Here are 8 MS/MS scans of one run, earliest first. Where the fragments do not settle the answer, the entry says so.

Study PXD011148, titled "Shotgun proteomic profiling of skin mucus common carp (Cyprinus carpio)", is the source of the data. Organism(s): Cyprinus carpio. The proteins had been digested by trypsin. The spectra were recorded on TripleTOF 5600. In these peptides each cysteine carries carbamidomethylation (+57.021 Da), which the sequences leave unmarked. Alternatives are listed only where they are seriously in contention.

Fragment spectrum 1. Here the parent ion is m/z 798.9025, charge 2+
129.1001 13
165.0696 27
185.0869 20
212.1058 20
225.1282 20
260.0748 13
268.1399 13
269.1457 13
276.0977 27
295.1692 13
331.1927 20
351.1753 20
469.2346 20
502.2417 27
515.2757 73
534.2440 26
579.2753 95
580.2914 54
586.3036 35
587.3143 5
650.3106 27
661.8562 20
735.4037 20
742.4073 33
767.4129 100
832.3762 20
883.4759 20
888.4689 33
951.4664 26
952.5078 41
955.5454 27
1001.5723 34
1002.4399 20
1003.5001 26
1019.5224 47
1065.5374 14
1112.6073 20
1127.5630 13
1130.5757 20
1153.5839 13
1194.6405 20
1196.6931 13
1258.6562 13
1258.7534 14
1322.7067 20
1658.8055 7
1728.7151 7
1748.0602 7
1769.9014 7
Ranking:
1. M(ox)QKEITSLAPSTM(ox)K (prob. 0.90)
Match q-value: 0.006; Residues whose order the peaks leave open: M1-Q2, K3-I5, T6-L8, P10-K14
Fragment annotation:
129.1001 13 ?
165.0696 27 ?
185.0869 20 ?
212.1058 20 ?
225.1282 20 ?
260.0748 13 ?
268.1399 13 ?
269.1457 13 ?
276.0977 27 b2
295.1692 13 ?
331.1927 20 ?
351.1753 20 ?
469.2346 20 ?
502.2417 27 ?
515.2757 73 ?
534.2440 26 ?
579.2753 95 y5
580.2914 54 ?
586.3036 35 ?
587.3143 5 ?
650.3106 27 y6
661.8562 20 ?
735.4037 20 ?
742.4073 33 ?
767.4129 100 ?
832.3762 20 ?
883.4759 20 ?
888.4689 33 ?
951.4664 26 y9
952.5078 41 ?
955.5454 27 ?
1001.5723 34 ?
1002.4399 20 ?
1003.5001 26 ?
1019.5224 47 ?
1065.5374 14 ?
1112.6073 20 ?
1127.5630 13 ?
1130.5757 20 ?
1153.5839 13 ?
1194.6405 20 ?
1196.6931 13 ?
1258.6562 13 ?
1258.7534 14 ?
1322.7067 20 ?
1658.8055 7 ?
1728.7151 7 ?
1748.0602 7 ?
1769.9014 7 ?

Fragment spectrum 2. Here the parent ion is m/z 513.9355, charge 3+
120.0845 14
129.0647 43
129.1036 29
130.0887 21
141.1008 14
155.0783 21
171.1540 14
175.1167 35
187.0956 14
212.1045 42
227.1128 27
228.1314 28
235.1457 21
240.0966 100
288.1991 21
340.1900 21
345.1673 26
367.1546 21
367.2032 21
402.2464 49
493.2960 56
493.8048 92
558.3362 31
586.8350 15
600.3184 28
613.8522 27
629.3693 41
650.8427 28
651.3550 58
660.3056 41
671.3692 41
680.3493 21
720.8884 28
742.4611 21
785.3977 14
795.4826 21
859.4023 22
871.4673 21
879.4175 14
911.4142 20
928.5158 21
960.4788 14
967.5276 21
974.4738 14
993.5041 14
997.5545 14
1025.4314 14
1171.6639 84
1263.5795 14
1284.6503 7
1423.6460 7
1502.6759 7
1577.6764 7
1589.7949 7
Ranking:
1. (pyro)-QQEGESRLNLVQR (prob. 0.99)
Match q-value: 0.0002; Residues whose order the peaks leave open: Q1-Q2, G4-E5, S6-R7, N9-L10, V11-Q12
Fragment annotation:
120.0845 14 ?
129.0647 43 ?
129.1036 29 ?
130.0887 21 ?
141.1008 14 ?
155.0783 21 ?
171.1540 14 ?
175.1167 35 y1
187.0956 14 ?
212.1045 42 a2
227.1128 27 ?
228.1314 28 ?
235.1457 21 ?
240.0966 100 b2
288.1991 21 ?
340.1900 21 ?
345.1673 26 ?
367.1546 21 ?
367.2032 21 ?
402.2464 49 y3
493.2960 56 y8++
493.8048 92 ?
558.3362 31 ?
586.8350 15 ?
600.3184 28 ?
613.8522 27 ?
629.3693 41 y5
650.8427 28 y11++
651.3550 58 ?
660.3056 41 ?
671.3692 41 ?
680.3493 21 ?
720.8884 28 ?
742.4611 21 y6
785.3977 14 ?
795.4826 21 ?
859.4023 22 ?
871.4673 21 ?
879.4175 14 ?
911.4142 20 b8
928.5158 21 ?
960.4788 14 ?
967.5276 21 ?
974.4738 14 ?
993.5041 14 ?
997.5545 14 ?
1025.4314 14 ?
1171.6639 84 y10
1263.5795 14 ?
1284.6503 7 ?
1423.6460 7 ?
1502.6759 7 ?
1577.6764 7 ?
1589.7949 7 ?

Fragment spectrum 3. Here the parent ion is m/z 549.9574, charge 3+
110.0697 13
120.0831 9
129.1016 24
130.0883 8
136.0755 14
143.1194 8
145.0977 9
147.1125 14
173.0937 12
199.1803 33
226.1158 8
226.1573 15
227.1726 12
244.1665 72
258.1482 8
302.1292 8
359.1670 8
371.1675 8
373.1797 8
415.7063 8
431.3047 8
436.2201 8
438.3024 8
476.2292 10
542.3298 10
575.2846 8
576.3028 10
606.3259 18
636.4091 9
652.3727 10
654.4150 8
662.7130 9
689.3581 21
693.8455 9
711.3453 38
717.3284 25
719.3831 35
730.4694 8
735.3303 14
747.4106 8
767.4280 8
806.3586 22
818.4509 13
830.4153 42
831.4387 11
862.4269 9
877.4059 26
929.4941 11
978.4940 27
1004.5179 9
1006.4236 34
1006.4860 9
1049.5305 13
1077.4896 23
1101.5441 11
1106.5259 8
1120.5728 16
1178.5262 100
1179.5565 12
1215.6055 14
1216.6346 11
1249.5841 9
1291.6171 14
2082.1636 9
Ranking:
1. LLTAEAACVGFRDPK (prob. 0.99)
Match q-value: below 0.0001; Residues whose order the peaks leave open: T3-A4, G10-F11, R12-D13
Fragment annotation:
110.0697 13 ?
120.0831 9 immonium F
129.1016 24 y1-H2O
130.0883 8 y1-NH3
136.0755 14 ?
143.1194 8 ?
145.0977 9 ?
147.1125 14 y1
173.0937 12 ?
199.1803 33 a2
226.1158 8 ?
226.1573 15 ?
227.1726 12 b2
244.1665 72 y2
258.1482 8 y4++
302.1292 8 ?
359.1670 8 ?
371.1675 8 ?
373.1797 8 ?
415.7063 8 ?
431.3047 8 ?
436.2201 8 ?
438.3024 8 ?
476.2292 10 ?
542.3298 10 ?
575.2846 8 ?
576.3028 10 ?
606.3259 18 ?
636.4091 9 ?
652.3727 10 b7-H2O
654.4150 8 ?
662.7130 9 ?
689.3581 21 ?
693.8455 9 b13-H2O++
711.3453 38 y13++
717.3284 25 ?
719.3831 35 y6
730.4694 8 ?
735.3303 14 ?
747.4106 8 ?
767.4280 8 ?
806.3586 22 ?
818.4509 13 y7
830.4153 42 b8
831.4387 11 ?
862.4269 9 ?
877.4059 26 ?
929.4941 11 b9
978.4940 27 y8
1004.5179 9 ?
1006.4236 34 ?
1006.4860 9 ?
1049.5305 13 y9
1077.4896 23 ?
1101.5441 11 ?
1106.5259 8 ?
1120.5728 16 y10
1178.5262 100 ?
1179.5565 12 ?
1215.6055 14 ?
1216.6346 11 ?
1249.5841 9 y11
1291.6171 14 ?
2082.1636 9 ?

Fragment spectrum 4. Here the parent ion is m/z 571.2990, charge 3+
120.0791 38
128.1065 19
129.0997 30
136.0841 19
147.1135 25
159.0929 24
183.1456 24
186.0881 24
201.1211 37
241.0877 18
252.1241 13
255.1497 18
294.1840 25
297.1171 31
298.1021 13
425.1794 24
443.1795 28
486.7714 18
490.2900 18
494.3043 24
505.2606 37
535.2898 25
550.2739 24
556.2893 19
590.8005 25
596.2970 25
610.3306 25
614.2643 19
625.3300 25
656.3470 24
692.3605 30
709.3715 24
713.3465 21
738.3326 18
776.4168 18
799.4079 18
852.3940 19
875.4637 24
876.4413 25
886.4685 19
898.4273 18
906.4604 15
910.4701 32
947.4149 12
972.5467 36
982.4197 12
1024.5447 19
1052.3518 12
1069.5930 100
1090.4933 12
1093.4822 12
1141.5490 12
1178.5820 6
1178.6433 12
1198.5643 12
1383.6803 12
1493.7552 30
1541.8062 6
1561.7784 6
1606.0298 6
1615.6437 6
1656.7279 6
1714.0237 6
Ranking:
1. VTQGQEPPHLMSLFK (prob. 0.99)
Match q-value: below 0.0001; Residues whose order the peaks leave open: V1-T2, G4-E6, H9-L10, S12-L13
Fragment annotation:
120.0791 38 immonium F
128.1065 19 ?
129.0997 30 ?
136.0841 19 ?
147.1135 25 y1
159.0929 24 ?
183.1456 24 ?
186.0881 24 ?
201.1211 37 b2
241.0877 18 ?
252.1241 13 ?
255.1497 18 ?
294.1840 25 y2
297.1171 31 ?
298.1021 13 ?
425.1794 24 ?
443.1795 28 ?
486.7714 18 y8++
490.2900 18 ?
494.3043 24 y4
505.2606 37 ?
535.2898 25 y9++
550.2739 24 ?
556.2893 19 ?
590.8005 25 ?
596.2970 25 ?
610.3306 25 ?
614.2643 19 ?
625.3300 25 y5
656.3470 24 ?
692.3605 30 y12++
709.3715 24 ?
713.3465 21 ?
738.3326 18 ?
776.4168 18 ?
799.4079 18 ?
852.3940 19 ?
875.4637 24 y7
876.4413 25 ?
886.4685 19 ?
898.4273 18 ?
906.4604 15 ?
910.4701 32 ?
947.4149 12 ?
972.5467 36 y8
982.4197 12 ?
1024.5447 19 ?
1052.3518 12 ?
1069.5930 100 y9
1090.4933 12 ?
1093.4822 12 ?
1141.5490 12 ?
1178.5820 6 ?
1178.6433 12 ?
1198.5643 12 ?
1383.6803 12 ?
1493.7552 30 y13-H2O
1541.8062 6 ?
1561.7784 6 ?
1606.0298 6 ?
1615.6437 6 ?
1656.7279 6 ?
1714.0237 6 ?

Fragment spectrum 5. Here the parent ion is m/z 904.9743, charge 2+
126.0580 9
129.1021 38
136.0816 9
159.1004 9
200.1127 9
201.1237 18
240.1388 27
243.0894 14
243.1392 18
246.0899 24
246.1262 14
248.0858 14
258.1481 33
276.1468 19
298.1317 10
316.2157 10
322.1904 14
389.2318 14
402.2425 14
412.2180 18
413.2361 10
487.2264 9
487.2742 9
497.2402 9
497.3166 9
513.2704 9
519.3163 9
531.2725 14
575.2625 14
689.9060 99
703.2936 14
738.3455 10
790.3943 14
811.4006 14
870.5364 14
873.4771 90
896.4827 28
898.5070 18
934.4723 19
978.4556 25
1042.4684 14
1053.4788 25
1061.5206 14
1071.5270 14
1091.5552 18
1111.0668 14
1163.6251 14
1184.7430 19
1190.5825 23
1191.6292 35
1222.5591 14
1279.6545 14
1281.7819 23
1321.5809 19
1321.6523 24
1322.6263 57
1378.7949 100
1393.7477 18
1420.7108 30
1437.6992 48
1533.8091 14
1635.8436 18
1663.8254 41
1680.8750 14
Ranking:
1. VLAEIRSEYEMVIEK (prob. 0.90)
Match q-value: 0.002; Residues whose order the peaks leave open: V1-E4, I5-E8, Y9-E10, E14-K15
Fragment annotation:
126.0580 9 ?
129.1021 38 y1-H2O
136.0816 9 ?
159.1004 9 ?
200.1127 9 ?
201.1237 18 ?
240.1388 27 ?
243.0894 14 ?
243.1392 18 ?
246.0899 24 ?
246.1262 14 ?
248.0858 14 ?
258.1481 33 y2-H2O
276.1468 19 ?
298.1317 10 ?
316.2157 10 ?
322.1904 14 ?
389.2318 14 y3
402.2425 14 ?
412.2180 18 ?
413.2361 10 b4
487.2264 9 ?
487.2742 9 ?
497.2402 9 ?
497.3166 9 ?
513.2704 9 ?
519.3163 9 ?
531.2725 14 ?
575.2625 14 ?
689.9060 99 ?
703.2936 14 ?
738.3455 10 ?
790.3943 14 y13-NH3++
811.4006 14 ?
870.5364 14 ?
873.4771 90 ?
896.4827 28 ?
898.5070 18 b8
934.4723 19 ?
978.4556 25 ?
1042.4684 14 ?
1053.4788 25 ?
1061.5206 14 ?
1071.5270 14 ?
1091.5552 18 ?
1111.0668 14 ?
1163.6251 14 ?
1184.7430 19 ?
1190.5825 23 b10
1191.6292 35 ?
1222.5591 14 ?
1279.6545 14 ?
1281.7819 23 ?
1321.5809 19 ?
1321.6523 24 b11
1322.6263 57 ?
1378.7949 100 ?
1393.7477 18 ?
1420.7108 30 b12
1437.6992 48 ?
1533.8091 14 b13
1635.8436 18 ?
1663.8254 41 ?
1680.8750 14 ?

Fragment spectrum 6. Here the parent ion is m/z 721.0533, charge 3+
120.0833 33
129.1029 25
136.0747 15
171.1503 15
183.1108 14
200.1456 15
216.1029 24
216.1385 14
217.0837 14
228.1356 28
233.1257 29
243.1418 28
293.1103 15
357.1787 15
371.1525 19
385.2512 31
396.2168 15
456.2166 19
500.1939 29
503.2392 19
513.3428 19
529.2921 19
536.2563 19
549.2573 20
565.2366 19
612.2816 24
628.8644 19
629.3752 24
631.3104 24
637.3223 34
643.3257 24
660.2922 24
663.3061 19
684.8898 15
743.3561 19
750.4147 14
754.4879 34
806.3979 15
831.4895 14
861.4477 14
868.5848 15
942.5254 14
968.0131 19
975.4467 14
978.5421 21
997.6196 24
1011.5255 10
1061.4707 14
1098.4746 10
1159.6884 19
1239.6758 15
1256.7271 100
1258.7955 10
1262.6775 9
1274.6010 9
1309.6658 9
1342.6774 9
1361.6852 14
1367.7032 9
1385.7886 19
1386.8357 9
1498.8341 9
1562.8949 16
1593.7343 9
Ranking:
1. VQSSFNLEPYEIQIKPLR (prob. 0.90)
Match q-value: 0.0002; Residues whose order the peaks leave open: V1-Q2, S3-F5, Y10-I12, Q13-I14, P16-R18
Fragment annotation:
120.0833 33 immonium F
129.1029 25 ?
136.0747 15 immonium Y
171.1503 15 ?
183.1108 14 ?
200.1456 15 ?
216.1029 24 ?
216.1385 14 ?
217.0837 14 ?
228.1356 28 b2
233.1257 29 ?
243.1418 28 ?
293.1103 15 ?
357.1787 15 ?
371.1525 19 ?
385.2512 31 y3
396.2168 15 ?
456.2166 19 ?
500.1939 29 ?
503.2392 19 ?
513.3428 19 y4
529.2921 19 ?
536.2563 19 ?
549.2573 20 b5
565.2366 19 ?
612.2816 24 ?
628.8644 19 y10++
629.3752 24 ?
631.3104 24 ?
637.3223 34 ?
643.3257 24 ?
660.2922 24 ?
663.3061 19 b6
684.8898 15 y11-NH3++
743.3561 19 ?
750.4147 14 ?
754.4879 34 y6
806.3979 15 ?
831.4895 14 ?
861.4477 14 ?
868.5848 15 ?
942.5254 14 ?
968.0131 19 ?
975.4467 14 ?
978.5421 21 ?
997.6196 24 ?
1011.5255 10 ?
1061.4707 14 ?
1098.4746 10 ?
1159.6884 19 y9
1239.6758 15 ?
1256.7271 100 y10
1258.7955 10 ?
1262.6775 9 ?
1274.6010 9 ?
1309.6658 9 ?
1342.6774 9 ?
1361.6852 14 ?
1367.7032 9 ?
1385.7886 19 y11
1386.8357 9 ?
1498.8341 9 y12
1562.8949 16 ?
1593.7343 9 ?

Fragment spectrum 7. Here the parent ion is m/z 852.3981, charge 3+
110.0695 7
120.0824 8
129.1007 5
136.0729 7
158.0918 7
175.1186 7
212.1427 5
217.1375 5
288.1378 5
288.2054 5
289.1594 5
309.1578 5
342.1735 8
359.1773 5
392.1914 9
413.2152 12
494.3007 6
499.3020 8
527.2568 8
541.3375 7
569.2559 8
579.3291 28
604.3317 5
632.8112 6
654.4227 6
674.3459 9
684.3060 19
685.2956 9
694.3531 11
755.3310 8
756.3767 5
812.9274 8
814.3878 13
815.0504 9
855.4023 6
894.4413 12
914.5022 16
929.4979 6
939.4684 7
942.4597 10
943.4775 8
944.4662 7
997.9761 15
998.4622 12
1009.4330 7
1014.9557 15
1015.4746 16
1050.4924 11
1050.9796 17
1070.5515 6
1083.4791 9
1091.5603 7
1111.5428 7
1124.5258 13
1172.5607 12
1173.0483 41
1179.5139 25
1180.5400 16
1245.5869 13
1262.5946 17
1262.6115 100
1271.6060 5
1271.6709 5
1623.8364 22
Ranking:
1. GGPPFAFVEFEDPRDAEDAVYAR (prob. 0.90)
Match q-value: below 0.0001; Residues whose order the peaks leave open: F7-D12, P13-D15, A16-E17, A19-A22
Fragment annotation:
110.0695 7 ?
120.0824 8 immonium F
129.1007 5 ?
136.0729 7 immonium Y
158.0918 7 y1-NH3
175.1186 7 y1
212.1427 5 ?
217.1375 5 ?
288.1378 5 ?
288.2054 5 ?
289.1594 5 ?
309.1578 5 b4
342.1735 8 ?
359.1773 5 ?
392.1914 9 y3-NH3
413.2152 12 ?
494.3007 6 ?
499.3020 8 ?
527.2568 8 b6
541.3375 7 ?
569.2559 8 ?
579.3291 28 y5
604.3317 5 ?
632.8112 6 ?
654.4227 6 ?
674.3459 9 ?
684.3060 19 ?
685.2956 9 ?
694.3531 11 y6
755.3310 8 ?
756.3767 5 ?
812.9274 8 ?
814.3878 13 y21+++
815.0504 9 ?
855.4023 6 ?
894.4413 12 y8
914.5022 16 ?
929.4979 6 ?
939.4684 7 ?
942.4597 10 ?
943.4775 8 ?
944.4662 7 ?
997.9761 15 ?
998.4622 12 ?
1009.4330 7 ?
1014.9557 15 y17++
1015.4746 16 ?
1050.4924 11 y18++
1050.9796 17 ?
1070.5515 6 ?
1083.4791 9 ?
1091.5603 7 ?
1111.5428 7 ?
1124.5258 13 ?
1172.5607 12 y20++
1173.0483 41 ?
1179.5139 25 ?
1180.5400 16 ?
1245.5869 13 y11-NH3
1262.5946 17 ?
1262.6115 100 y11
1271.6060 5 ?
1271.6709 5 ?
1623.8364 22 ?

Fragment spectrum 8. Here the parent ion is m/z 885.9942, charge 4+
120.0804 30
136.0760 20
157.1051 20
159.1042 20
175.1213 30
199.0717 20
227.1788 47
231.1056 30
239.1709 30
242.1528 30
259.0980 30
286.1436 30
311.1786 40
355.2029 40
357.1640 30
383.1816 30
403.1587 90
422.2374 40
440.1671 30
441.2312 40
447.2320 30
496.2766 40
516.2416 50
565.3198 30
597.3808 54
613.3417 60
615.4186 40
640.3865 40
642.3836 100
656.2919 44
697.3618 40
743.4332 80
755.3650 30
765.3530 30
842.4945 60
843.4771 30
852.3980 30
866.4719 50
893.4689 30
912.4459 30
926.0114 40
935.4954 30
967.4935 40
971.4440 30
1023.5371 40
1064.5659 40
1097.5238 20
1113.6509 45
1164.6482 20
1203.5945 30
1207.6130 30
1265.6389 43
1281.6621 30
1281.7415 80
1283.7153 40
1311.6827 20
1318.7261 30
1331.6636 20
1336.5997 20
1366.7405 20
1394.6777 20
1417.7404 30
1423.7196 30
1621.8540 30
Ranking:
1. AGLADEDGRLGPLQLLTAGAIAGVPAASLVTPADVIK (prob. 0.60)
Fragment annotation:
120.0804 30 ?
136.0760 20 ?
157.1051 20 ?
159.1042 20 ?
175.1213 30 ?
199.0717 20 ?
227.1788 47 ?
231.1056 30 ?
239.1709 30 ?
242.1528 30 b3
259.0980 30 ?
286.1436 30 ?
311.1786 40 ?
355.2029 40 ?
357.1640 30 ?
383.1816 30 ?
403.1587 90 ?
422.2374 40 ?
440.1671 30 ?
441.2312 40 ?
447.2320 30 ?
496.2766 40 int(PADVI)
516.2416 50 ?
565.3198 30 ?
597.3808 54 ?
613.3417 60 ?
615.4186 40 ?
640.3865 40 ?
642.3836 100 y6
656.2919 44 ?
697.3618 40 b14++
743.4332 80 y7
755.3650 30 ?
765.3530 30 ?
842.4945 60 y8
843.4771 30 ?
852.3980 30 ?
866.4719 50 ?
893.4689 30 ?
912.4459 30 ?
926.0114 40 ?
935.4954 30 ?
967.4935 40 ?
971.4440 30 ?
1023.5371 40 ?
1064.5659 40 ?
1097.5238 20 ?
1113.6509 45 y11
1164.6482 20 ?
1203.5945 30 ?
1207.6130 30 ?
1265.6389 43 b13
1281.6621 30 ?
1281.7415 80 y13
1283.7153 40 ?
1311.6827 20 ?
1318.7261 30 ?
1331.6636 20 ?
1336.5997 20 ?
1366.7405 20 ?
1394.6777 20 ?
1417.7404 30 ?
1423.7196 30 ?
1621.8540 30 ?